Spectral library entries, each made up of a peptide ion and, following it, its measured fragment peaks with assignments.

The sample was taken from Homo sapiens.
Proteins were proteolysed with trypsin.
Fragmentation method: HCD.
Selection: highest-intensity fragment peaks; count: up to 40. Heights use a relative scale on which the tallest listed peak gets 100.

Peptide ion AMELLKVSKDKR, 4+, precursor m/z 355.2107
102.0554 6 Imm-E
104.0533 54 Imm-M
127.0869 97
129.1024 92
175.0901 43 a2+
175.1190 29 y1+
188.0741 17
197.1286 14
199.1806 8
203.0850 13 b2+
215.1392 22 internal-EL-CO
233.0956 36 internal-ME-CO
242.1863 14 internal-LK
243.1340 11 internal-EL
261.0905 29 internal-ME
303.2140 100 y2+
317.1878 16 y5++
321.5349 5
325.2100 6 y8+++
362.9048 8 y9+++
366.7220 20 y6++
374.1748 6 internal-MEL
393.9121 6
394.2448 8
399.9156 95
405.9193 7 y10+++
418.2411 18 y3+
430.7697 37 y7++
433.2722 6
433.5981 6
449.5994 23 y11+++
487.3116 42 y8++
543.8538 48 y9++
546.3373 7 y4+
565.3713 6
599.3700 14 y10-H2O++
608.3751 46 y10++
633.3681 31 y5+
732.4366 30 y6+
860.5314 10 y7+
Certainty: 99%